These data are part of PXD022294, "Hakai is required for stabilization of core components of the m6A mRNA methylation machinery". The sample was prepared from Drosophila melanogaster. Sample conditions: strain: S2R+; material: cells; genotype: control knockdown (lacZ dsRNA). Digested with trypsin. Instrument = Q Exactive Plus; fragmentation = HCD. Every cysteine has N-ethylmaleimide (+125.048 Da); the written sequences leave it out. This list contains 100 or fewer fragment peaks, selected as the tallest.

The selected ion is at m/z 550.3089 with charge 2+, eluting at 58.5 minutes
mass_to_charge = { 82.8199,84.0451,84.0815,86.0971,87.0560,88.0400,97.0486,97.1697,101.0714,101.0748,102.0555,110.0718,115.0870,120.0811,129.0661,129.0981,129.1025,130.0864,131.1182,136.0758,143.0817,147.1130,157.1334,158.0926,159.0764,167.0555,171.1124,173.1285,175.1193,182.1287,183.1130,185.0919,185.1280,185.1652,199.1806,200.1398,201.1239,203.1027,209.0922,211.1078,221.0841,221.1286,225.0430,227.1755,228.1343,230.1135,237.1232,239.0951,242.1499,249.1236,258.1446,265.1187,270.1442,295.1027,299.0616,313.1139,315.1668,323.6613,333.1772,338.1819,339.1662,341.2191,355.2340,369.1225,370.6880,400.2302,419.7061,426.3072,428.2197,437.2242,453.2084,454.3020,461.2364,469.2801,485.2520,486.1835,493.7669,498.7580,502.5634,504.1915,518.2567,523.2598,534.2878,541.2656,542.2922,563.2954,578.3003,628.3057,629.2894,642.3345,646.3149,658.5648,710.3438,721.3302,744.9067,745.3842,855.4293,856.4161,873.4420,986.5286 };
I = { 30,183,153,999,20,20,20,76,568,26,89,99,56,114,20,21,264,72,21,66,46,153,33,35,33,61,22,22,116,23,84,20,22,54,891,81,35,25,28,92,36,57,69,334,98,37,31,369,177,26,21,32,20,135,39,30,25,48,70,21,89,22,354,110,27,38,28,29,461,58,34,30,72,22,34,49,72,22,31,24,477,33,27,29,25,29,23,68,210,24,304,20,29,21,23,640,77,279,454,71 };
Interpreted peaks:
86.0971 immonium L/I
199.1806 a2
745.3842 y8
101.0714 immonium Q
518.2567 y6
428.2197 y9-18^2
873.4420 y9
355.2340 b3
227.1755 b2
646.3149 y7
856.4161 y9-17
129.1025 y1-18
629.2894 y7-17
84.0451 immonium E-18
242.1499 internal LQ
147.1130 y1
84.0815 immonium K-17
228.1343 internal QV
102.0555 immonium E
200.1398 internal QV-28
855.4293 y9-18
130.0864 y1-17
493.7669 y10^2
461.2364 y5
986.5286 y10
333.1772 y3
628.3057 y7-18
437.2242 y9^2
323.6613 y7^2
485.2520 y10-17^2
454.3020 b4
426.3072 a4
315.1668 y3-18
469.2801 internal LQVQ
341.2191 internal LQV
258.1446 y2-18
129.0661 internal GA
Peptide: LLQVQGGAGEK 99%
Modifications: none; Mass error: -0.1 ppm; Intensity explained: 73%; Cleavages seen: 8 of 10; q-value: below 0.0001; Neutral mass: 1098.603 Da; Order not shown by the fragments: G7-A8, G9-E10